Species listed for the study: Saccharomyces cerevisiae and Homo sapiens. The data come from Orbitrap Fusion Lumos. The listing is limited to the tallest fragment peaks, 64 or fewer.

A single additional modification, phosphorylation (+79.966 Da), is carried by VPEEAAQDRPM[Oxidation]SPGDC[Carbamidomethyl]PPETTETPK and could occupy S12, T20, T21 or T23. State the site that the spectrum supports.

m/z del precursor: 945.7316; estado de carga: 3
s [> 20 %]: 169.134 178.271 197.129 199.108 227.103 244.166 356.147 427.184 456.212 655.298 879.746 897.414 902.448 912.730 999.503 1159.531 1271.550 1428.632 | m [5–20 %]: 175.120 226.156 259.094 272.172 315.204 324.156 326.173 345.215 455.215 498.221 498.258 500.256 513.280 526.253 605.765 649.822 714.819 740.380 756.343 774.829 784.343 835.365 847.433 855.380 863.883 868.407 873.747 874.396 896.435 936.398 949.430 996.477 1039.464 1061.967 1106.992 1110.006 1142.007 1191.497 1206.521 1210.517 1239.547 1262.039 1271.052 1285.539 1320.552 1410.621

It is S12, and not T20, that fits y9 at 999.503, y10 at 1159.531 and y13 at 1428.632. S12, not T21, is consistent with y9 at 999.503, y10 at 1159.531 and y13 at 1428.632. S12 accounts for y9 at 999.503, y10 at 1159.531 and y13 at 1428.632, which T23 cannot do. S12 bears the modification, and the peptide is VPEEAAQDRPM[Oxidation]S[Phospho]PGDC[Carbamidomethyl]PPETTETPK.

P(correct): 99%
Explained peaks: 169.134 [a2] | 197.129 [b2] | 226.156 [y2-H2O] | 244.166 [y2] | 324.156 [internal PPE] | 326.173 [b3] | 345.215 [y3] | 356.147 [internal PEE] | 427.184 [internal PEEA] | 455.215 [b4] | 498.221 [internal PEEAA] | 498.258 [a5] | 500.256 [y9^2] | 526.253 [b5] | 655.298 [b12-H3PO4^2] | 714.819 [y13^2] | 902.448 [y8] | 949.430 [y17-H3PO4^2] | 996.477 [b9] | 999.503 [y9] | 1142.007 [y21-H3PO4^2] | 1159.531 [y10] | 1206.521 [y22-H3PO4^2] | 1271.052 [y23-H3PO4^2] | 1271.550 [y23-H3PO4^2 M+1] | 1410.621 [y13-H2O] | 1428.632 [y13]